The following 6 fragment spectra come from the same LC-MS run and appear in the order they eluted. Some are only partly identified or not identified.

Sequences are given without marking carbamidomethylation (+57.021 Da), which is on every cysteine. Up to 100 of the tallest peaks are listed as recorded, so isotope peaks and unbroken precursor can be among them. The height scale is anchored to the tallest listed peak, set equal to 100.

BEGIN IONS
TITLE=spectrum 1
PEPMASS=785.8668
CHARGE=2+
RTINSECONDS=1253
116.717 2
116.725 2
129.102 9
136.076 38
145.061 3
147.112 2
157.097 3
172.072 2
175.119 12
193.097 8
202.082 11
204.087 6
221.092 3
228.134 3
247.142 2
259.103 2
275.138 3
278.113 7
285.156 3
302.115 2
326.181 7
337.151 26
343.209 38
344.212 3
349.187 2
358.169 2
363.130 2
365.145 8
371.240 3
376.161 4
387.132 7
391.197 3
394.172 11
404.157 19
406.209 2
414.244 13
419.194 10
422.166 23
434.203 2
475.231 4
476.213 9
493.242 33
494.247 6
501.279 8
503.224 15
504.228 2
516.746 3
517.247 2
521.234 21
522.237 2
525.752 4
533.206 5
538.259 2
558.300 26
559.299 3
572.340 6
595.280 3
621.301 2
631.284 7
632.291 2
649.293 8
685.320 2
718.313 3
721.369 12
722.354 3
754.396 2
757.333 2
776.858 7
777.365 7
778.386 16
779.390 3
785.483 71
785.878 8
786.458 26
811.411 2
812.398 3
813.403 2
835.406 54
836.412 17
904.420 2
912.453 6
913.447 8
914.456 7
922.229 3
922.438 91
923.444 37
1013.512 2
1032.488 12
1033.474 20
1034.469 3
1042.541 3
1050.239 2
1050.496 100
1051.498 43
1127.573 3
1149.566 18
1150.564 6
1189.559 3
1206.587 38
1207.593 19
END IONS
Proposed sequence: GSGYGVVQ[+0.9840]SYHPYR
How sure: 0.90
Bond coverage: 7 of 13 | Protein: RRM domain-containing protein (PSYICH_LOCUS1468, A0A9P0CKN0) | Order taken from the database: G1-S2, Q8-Y13
Fragment assignments:
m/z 175.119: y1 +R
m/z 476.213: y7++
m/z 1050.496: y8 +V
m/z 525.752: y8++
m/z 1149.566: y9 +V
m/z 1206.587: y10 +G
m/z 145.061: b2 +GS
m/z 202.082: b3 +G
m/z 365.145: b4 +Y
m/z 422.166: b5 +G
m/z 521.234: b6 +V
m/z 1032.488: y8-H2O
m/z 1033.474: y8-NH3
m/z 516.746: y8-H2O++
m/z 1189.559: y10-NH3
m/z 595.280: y10-NH3++
m/z 404.157: b5-H2O
m/z 503.224: b6-H2O
m/z 337.151: a4
m/z 394.172: a5
m/z 493.242: a6
m/z 776.858: p-H2O++
m/z 129.102: GV-CO internal
m/z 157.097: GV internal
m/z 193.097: GY-CO internal
m/z 221.092: GY internal
m/z 278.113: GYG internal
m/z 136.076: immonium Y
m/z 494.247: a6 13C
m/z 504.228: b6-H2O 13C
m/z 517.247: y8-H2O++ 13C
m/z 522.237: b6 13C
m/z 777.365: p-H2O++ 13C
m/z 1034.469: y8-NH3 13C
m/z 1051.498: y8 13C
m/z 1150.564: y9 13C
m/z 1207.593: y10 13C

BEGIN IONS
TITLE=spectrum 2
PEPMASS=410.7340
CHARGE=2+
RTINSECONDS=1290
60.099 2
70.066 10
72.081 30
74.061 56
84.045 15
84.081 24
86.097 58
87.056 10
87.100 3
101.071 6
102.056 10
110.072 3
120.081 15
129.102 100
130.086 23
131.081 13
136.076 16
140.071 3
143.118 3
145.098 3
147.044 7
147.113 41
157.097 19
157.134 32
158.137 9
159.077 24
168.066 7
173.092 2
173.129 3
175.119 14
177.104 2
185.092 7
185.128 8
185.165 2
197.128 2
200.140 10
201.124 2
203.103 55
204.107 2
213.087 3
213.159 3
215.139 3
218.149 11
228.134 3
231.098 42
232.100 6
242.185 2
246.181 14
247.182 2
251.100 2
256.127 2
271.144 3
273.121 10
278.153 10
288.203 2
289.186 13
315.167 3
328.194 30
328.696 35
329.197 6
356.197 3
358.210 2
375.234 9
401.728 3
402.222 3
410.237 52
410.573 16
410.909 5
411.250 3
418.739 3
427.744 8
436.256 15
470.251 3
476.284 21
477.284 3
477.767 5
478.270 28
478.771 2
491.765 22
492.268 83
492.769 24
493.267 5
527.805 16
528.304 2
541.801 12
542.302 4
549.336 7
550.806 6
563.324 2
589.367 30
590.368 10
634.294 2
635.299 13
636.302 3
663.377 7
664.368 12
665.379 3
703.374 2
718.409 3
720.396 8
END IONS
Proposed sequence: TELTSLR as its M+1 isotope
How sure: 0.85
Bond coverage: 6 of 6 | Protein: Large ribosomal subunit protein uL29 (PSYICH_LOCUS8402, A0A9P0CZA9) | Order taken from the database: none
Fragment assignments:
m/z 175.119: y1 +R
m/z 288.203: y2 +L
m/z 375.234: y3 +S
m/z 476.284: y4 +T
m/z 589.367: y5 +L
m/z 718.409: y6 +E
m/z 231.098: b2 +TE
m/z 358.210: y3-NH3
m/z 213.087: b2-H2O
m/z 74.061: a1
m/z 203.103: a2
m/z 84.045: immonium E-H2O
m/z 86.097: immonium L/I
m/z 102.056: immonium E
m/z 87.100: immonium L/I 13C
m/z 204.107: a2 13C
m/z 232.100: b2 13C
m/z 477.284: y4 13C
m/z 590.368: y5 13C

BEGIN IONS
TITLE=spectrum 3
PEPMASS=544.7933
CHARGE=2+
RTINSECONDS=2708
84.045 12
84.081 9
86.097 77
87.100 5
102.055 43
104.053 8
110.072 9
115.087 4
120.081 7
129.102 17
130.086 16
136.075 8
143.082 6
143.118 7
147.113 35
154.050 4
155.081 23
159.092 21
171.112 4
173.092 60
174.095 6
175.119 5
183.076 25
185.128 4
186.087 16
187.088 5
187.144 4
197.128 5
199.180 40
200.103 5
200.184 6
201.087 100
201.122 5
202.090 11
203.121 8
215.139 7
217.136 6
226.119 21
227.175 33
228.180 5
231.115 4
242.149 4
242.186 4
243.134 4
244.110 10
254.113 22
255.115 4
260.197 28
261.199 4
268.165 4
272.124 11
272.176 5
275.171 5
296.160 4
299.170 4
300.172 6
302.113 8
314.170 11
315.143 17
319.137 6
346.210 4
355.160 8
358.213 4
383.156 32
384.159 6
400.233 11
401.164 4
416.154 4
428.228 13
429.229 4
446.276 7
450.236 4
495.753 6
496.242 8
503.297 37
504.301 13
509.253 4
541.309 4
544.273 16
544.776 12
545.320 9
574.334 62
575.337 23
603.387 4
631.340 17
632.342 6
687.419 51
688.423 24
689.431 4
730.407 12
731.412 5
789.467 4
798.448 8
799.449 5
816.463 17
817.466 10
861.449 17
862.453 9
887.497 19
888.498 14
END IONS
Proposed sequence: EAAELAGWIK as its M+1 isotope
How sure: 0.99
Bond coverage: 8 of 9 | Protein: Spectrin alpha chain (PSYICH_LOCUS6512, A0A9P0G8J2) | Order taken from the database: E1-A2
Fragment assignments:
m/z 147.113: y1 +K
m/z 260.197: y2 +I
m/z 446.276: y3 +W
m/z 503.297: y4 +G
m/z 574.334: y5 +A
m/z 687.419: y6 +L
m/z 816.463: y7 +E
m/z 887.497: y8 +A
m/z 201.087: b2 +EA
m/z 272.124: b3 +A
m/z 401.164: b4 +E
m/z 129.102: y1-H2O
m/z 130.086: y1-NH3
m/z 242.186: y2-H2O
m/z 798.448: y7-H2O
m/z 183.076: b2-H2O
m/z 254.113: b3-H2O
m/z 383.156: b4-H2O
m/z 496.242: b5-H2O
m/z 102.055: a1
m/z 173.092: a2
m/z 115.087: AA-CO internal
m/z 143.082: AA internal
m/z 185.128: LA internal
m/z 215.139: EL-CO internal
m/z 242.149: LAG internal
m/z 243.134: EL internal
m/z 244.110: GW internal
m/z 272.176: WI-CO internal
m/z 296.160: AEL-H2O internal
m/z 300.172: WI internal
m/z 314.170: AEL internal
m/z 315.143: AGW internal
m/z 428.228: LAGW internal
m/z 84.045: immonium E-H2O
m/z 84.081: immonium K-NH3
m/z 86.097: immonium L/I
m/z 159.092: immonium W
m/z 87.100: immonium L/I 13C
m/z 174.095: a2 13C
m/z 202.090: b2 13C
m/z 255.115: b3-H2O 13C
m/z 261.199: y2 13C
m/z 384.159: b4-H2O 13C
m/z 429.229: LAGW internal 13C
m/z 504.301: y4 13C
m/z 575.337: y5 13C
m/z 688.423: y6 13C
m/z 689.431: y6 13C2
m/z 799.449: y7-H2O 13C
m/z 817.466: y7 13C
m/z 888.498: y8 13C

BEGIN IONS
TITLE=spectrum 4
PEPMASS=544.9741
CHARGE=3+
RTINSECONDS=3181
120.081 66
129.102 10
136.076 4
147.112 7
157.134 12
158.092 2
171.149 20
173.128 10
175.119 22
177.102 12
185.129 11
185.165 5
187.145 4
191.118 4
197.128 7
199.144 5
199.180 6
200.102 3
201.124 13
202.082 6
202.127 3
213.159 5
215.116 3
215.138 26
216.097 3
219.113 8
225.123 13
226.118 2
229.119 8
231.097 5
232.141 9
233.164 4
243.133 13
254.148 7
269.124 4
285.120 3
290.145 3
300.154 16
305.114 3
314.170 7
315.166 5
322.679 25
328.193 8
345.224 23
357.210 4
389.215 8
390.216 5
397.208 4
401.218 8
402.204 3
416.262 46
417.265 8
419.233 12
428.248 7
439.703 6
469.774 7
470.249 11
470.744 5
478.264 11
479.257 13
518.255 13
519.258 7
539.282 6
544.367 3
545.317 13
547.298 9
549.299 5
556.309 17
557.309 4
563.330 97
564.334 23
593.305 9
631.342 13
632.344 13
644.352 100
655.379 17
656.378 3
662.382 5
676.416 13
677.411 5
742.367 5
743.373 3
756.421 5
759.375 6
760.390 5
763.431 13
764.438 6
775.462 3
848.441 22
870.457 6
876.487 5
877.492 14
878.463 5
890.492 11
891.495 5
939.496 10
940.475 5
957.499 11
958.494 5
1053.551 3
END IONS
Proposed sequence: KDIAQVTNSLFALGR
How sure: 0.75
Fragment assignments:
m/z 175.119: y1 +R
m/z 232.141: y2 +G
m/z 345.224: y3 +L
m/z 416.262: y4 +A
m/z 563.330: y5 +F
m/z 676.416: y6 +L
m/z 763.431: y7 +S
m/z 877.492: y8 +N
m/z 357.210: b3 +KDI
m/z 428.248: b4 +A
m/z 556.309: b5 +Q
m/z 655.379: b6 +V
m/z 328.193: b6++
m/z 756.421: b7 +T
m/z 870.457: b8 +N
m/z 957.499: b9 +S
m/z 479.257: b9++
m/z 158.092: y1-NH3
m/z 215.116: y2-NH3
m/z 226.118: b2-H2O
m/z 539.282: b5-NH3
m/z 939.496: b9-H2O
m/z 940.475: b9-NH3
m/z 470.249: b9-H2O++
m/z 470.744: b9-NH3++
m/z 1053.551: b10-NH3
m/z 157.134: IA-CO internal
m/z 173.128: VT-CO internal
m/z 185.129: IA internal
m/z 191.118: FA-CO internal
m/z 200.102: AQ internal
m/z 201.124: VT internal
m/z 202.082: NS internal
m/z 216.097: TN internal
m/z 219.113: FA internal
m/z 229.119: DI internal
m/z 300.154: DIA internal
m/z 315.166: VTN internal
m/z 389.215: FALG internal
m/z 120.081: immonium F
m/z 202.127: VT internal 13C
m/z 417.265: y4 13C
m/z 557.309: b5 13C
m/z 564.334: y5 13C
m/z 656.378: b6 13C
m/z 764.438: y7 13C
m/z 958.494: b9 13C

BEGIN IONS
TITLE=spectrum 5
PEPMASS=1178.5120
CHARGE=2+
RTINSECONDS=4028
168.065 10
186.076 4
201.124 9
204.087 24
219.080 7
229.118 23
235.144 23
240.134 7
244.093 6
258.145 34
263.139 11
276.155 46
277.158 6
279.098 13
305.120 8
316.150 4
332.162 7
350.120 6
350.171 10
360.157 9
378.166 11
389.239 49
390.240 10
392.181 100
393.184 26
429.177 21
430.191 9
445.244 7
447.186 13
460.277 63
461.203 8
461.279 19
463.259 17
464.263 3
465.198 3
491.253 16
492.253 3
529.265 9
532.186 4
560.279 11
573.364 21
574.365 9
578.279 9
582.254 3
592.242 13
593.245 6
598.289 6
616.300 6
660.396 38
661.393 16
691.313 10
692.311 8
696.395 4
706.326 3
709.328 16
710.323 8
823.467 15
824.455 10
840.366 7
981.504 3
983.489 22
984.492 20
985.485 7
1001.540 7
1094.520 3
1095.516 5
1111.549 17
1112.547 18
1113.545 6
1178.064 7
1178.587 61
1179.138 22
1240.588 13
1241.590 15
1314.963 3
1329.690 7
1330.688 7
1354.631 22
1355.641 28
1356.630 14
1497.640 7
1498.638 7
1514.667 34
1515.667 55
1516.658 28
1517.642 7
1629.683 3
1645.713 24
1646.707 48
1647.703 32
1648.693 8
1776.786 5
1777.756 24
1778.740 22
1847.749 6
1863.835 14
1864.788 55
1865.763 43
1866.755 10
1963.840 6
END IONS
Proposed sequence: LDYVSMMCN[+0.9840]EQCYSLAIEK as its M+1 isotope
How sure: 0.85
Bond coverage: 16 of 18 | Protein: Complex I-49kD (PSYICH_LOCUS192, A0A9P0CHT5) | Order taken from the database: L1-D2, E18-K19
Fragment assignments:
m/z 276.155: y2 +EK
m/z 389.239: y3 +I
m/z 460.277: y4 +A
m/z 573.364: y5 +L
m/z 660.396: y6 +S
m/z 823.467: y7 +Y
m/z 983.489: y8 +C
m/z 1111.549: y9 +Q
m/z 1240.588: y10 +E
m/z 1355.641: y11 +N[+0.9840]
m/z 1515.667: y12 +C
m/z 1646.707: y13 +M
m/z 1777.756: y14 +M
m/z 1864.788: y15 +S
m/z 1963.840: y16 +V
m/z 229.118: b2 +LD
m/z 392.181: b3 +Y
m/z 491.253: b4 +V
m/z 578.279: b5 +S
m/z 709.328: b6 +M
m/z 840.366: b7 +M
m/z 258.145: y2-H2O
m/z 1094.520: y9-NH3
m/z 1497.640: y12-H2O
m/z 1629.683: y13-NH3
m/z 1847.749: y15-NH3
m/z 560.279: b5-H2O
m/z 691.313: b6-H2O
m/z 201.124: a2
m/z 463.259: a4
m/z 219.080: SM internal
m/z 235.144: YV-CO internal
m/z 263.139: YV internal
m/z 279.098: DY internal
m/z 332.162: YVS-H2O internal
m/z 350.120: SMM internal
m/z 350.171: YVS internal
m/z 378.166: DYV internal
m/z 465.198: DYVS internal
m/z 277.158: y2 13C
m/z 390.240: y3 13C
m/z 393.184: b3 13C
m/z 461.279: y4 13C
m/z 464.263: a4 13C
m/z 492.253: b4 13C
m/z 574.365: y5 13C
m/z 661.393: y6 13C
m/z 692.311: b6-H2O 13C
m/z 984.492: y8 13C
m/z 1095.516: y9-NH3 13C
m/z 1112.547: y9 13C
m/z 1113.545: y9 13C2
m/z 1241.590: y10 13C
m/z 1498.638: y12-H2O 13C
m/z 1516.658: y12 13C
m/z 1647.703: y13 13C
m/z 1648.693: y13 13C2

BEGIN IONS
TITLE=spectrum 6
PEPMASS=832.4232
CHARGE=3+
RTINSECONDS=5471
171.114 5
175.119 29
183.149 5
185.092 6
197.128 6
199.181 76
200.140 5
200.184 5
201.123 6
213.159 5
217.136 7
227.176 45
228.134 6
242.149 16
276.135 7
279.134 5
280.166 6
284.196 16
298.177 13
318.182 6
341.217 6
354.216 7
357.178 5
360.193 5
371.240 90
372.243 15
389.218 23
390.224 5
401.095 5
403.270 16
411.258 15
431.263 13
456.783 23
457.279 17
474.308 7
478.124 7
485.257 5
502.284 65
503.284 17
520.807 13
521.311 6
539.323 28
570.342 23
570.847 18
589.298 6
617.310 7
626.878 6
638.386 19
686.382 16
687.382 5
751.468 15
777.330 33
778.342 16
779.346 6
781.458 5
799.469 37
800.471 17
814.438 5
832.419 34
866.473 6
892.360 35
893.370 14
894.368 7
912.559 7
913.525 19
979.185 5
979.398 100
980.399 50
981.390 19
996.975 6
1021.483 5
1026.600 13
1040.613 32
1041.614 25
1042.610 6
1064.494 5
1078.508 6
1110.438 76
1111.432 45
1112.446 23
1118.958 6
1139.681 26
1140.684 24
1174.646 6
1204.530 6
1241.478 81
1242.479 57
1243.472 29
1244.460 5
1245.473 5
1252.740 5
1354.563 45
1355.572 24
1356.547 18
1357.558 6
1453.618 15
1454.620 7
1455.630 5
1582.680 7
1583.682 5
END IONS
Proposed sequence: IIGFAPSLLQVIMMSDCDMPVR as its M+2 isotope
How sure: 0.99
Bond coverage: 17 of 21 | Protein: Importin N-terminal domain-containing protein (PSYICH_LOCUS637, A0A9P0G7Q8) | Order taken from the database: A5-S7, P20-V21
Fragment assignments:
m/z 175.119: y1 +R
m/z 371.240: y3 +PV
m/z 502.284: y4 +M
m/z 617.310: y5 +D
m/z 777.330: y6 +C
m/z 892.360: y7 +D
m/z 979.398: y8 +S
m/z 1110.438: y9 +M
m/z 1241.478: y10 +M
m/z 1354.563: y11 +I
m/z 1453.618: y12 +V
m/z 227.176: b2 +II
m/z 284.196: b3 +G
m/z 431.263: b4 +F
m/z 686.382: b7 +APS
m/z 799.469: b8 +L
m/z 912.559: b9 +L
m/z 1040.613: b10 +Q
m/z 1139.681: b11 +V
m/z 354.216: y3-NH3
m/z 485.257: y4-NH3
m/z 781.458: b8-H2O
m/z 199.181: a2
m/z 403.270: a4
m/z 171.114: IG internal
m/z 185.092: PS internal
m/z 197.128: PV internal
m/z 200.140: QV-CO internal
m/z 201.123: SL internal
m/z 213.159: VI internal
m/z 228.134: QV internal
m/z 242.149: LQ internal
m/z 276.135: GFA internal
m/z 280.166: PSL-H2O internal
m/z 298.177: PSL internal
m/z 318.182: IGF internal
m/z 341.217: LQV internal
m/z 389.218: IGFA internal
m/z 411.258: PSLL internal
m/z 478.124: SDCD internal
m/z 539.323: PSLLQ internal
m/z 638.386: PSLLQV internal
m/z 200.184: a2 13C
m/z 372.243: y3 13C
m/z 390.224: IGFA internal 13C
m/z 503.284: y4 13C
m/z 687.382: b7 13C
m/z 800.471: b8 13C
m/z 893.370: y7 13C
m/z 894.368: y7 13C2
m/z 980.399: y8 13C
m/z 1041.614: b10 13C
m/z 1042.610: b10 13C2
m/z 1140.684: b11 13C
m/z 1242.479: y10 13C
m/z 1243.472: y10 13C2
m/z 1355.572: y11 13C
m/z 1454.620: y12 13C
m/z 1455.630: y12 13C2

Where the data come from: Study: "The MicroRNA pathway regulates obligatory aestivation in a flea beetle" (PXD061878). The sample was taken from Psylliodes chrysocephalus. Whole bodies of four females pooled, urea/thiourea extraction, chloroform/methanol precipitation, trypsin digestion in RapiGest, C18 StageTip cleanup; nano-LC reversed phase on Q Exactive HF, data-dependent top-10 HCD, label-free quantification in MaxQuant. Conditions of this sample: material: whole body, adult females (pool of 4). For digestion, trypsin was used. The peptide ions were fragmented by HCD.